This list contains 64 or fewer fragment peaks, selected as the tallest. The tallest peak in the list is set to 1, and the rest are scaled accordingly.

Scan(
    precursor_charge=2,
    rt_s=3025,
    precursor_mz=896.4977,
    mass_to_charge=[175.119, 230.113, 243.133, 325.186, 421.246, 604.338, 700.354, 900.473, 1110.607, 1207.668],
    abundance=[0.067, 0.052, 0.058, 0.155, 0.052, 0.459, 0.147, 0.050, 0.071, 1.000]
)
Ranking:
- GVLESVPPITVPAEIDR (fairly high, 90%)
Mods: none | Mass error: +1.7 ppm | Matched intensity: 88% | Cleavages seen: 5 of 16
Fragment annotation: y1 175.119, y6 700.354, y8 900.473, y10 1110.607, y11 1207.668, y11²⁺ 604.338, int LE 243.133

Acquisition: The origin of the sample is Amycolatopsis mediterranei S699. Recorded for this sample: material: cells. The digestion used trypsin. Spectra were acquired on Q Exactive.